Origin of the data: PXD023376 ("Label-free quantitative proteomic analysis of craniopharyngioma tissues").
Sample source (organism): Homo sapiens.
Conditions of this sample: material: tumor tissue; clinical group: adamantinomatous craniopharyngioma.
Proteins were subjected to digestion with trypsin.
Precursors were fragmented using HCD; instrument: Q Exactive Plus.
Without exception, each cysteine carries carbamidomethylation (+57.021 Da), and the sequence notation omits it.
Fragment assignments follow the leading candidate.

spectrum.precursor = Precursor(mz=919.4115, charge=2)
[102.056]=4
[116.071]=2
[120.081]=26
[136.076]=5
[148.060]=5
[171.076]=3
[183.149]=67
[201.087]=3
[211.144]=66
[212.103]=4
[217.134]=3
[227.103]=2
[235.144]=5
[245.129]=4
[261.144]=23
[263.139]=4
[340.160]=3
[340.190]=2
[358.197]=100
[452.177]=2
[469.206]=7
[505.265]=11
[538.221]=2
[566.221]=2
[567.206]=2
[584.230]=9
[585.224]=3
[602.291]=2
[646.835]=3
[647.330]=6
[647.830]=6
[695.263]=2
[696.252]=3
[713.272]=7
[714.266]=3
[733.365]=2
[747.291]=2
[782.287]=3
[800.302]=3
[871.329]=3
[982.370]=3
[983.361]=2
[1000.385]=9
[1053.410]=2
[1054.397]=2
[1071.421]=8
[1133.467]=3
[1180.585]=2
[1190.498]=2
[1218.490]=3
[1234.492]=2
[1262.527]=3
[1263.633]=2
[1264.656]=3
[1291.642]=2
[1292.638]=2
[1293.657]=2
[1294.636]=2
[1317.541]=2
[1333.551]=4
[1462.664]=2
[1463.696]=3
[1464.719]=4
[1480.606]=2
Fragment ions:
y1: 148.060
y2: 261.144
y3: 358.197
y4: 505.265
b2: 263.139
b6: 602.291
b11: 1133.467
b12: 1262.527
b13: 1333.551
b14: 1480.606
y3-H2O: 340.190
b2-H2O: 245.129
a2: 235.144
internal PL-CO: 183.149
internal AE: 201.087
internal PL: 211.144
internal PN: 212.103
internal PNGA: 340.160
internal PNGAE: 469.206
internal PNGAED: 584.230
imm E: 102.056
imm F: 120.081
imm Y: 136.076
Rank 1: VYPNGAEDESAEAFPLE (0.99)
Formula: C81H116N18O31
Backbone bonds with an ion: 8 of 16
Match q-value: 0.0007
Source protein: Pro-opiomelanocortin (POMC, P01189)
Location: 159-175
Observed mass: 1836.808 Da
Specificity: one end was not made by the enzyme
Residues the ladder does not order: V1-Y2, P3-A6, E7-A11